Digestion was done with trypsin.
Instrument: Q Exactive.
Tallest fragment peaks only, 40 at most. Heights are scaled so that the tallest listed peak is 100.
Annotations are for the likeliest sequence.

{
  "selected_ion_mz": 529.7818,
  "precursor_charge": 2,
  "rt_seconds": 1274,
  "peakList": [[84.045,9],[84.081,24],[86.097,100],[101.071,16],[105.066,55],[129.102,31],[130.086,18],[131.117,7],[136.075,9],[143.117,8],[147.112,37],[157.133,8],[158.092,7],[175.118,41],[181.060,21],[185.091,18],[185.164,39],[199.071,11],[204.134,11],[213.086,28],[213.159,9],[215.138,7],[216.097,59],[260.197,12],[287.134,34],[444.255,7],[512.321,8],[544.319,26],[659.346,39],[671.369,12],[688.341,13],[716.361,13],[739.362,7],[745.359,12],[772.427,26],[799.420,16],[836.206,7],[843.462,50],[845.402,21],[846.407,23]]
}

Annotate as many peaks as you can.
immonium Q-NH3 at 84.045; immonium L/I at 86.097; immonium Q at 101.071; y1-NH3 at 158.092; y1 at 175.118; b2-NH3 at 199.071; b2 at 216.097; b3 at 287.134; y5 at 544.319; y6 at 659.346; y7 at 772.427; y8 at 843.462

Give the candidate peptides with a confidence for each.
SQALDAQVAR (confidence 99%)

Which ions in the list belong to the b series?
b2 and b3.

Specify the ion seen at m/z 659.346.
You are looking at y6 at m/z 659.346, which corresponds to the last 6 residues (DAQVAR), charge 1+.

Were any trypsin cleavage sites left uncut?
None present.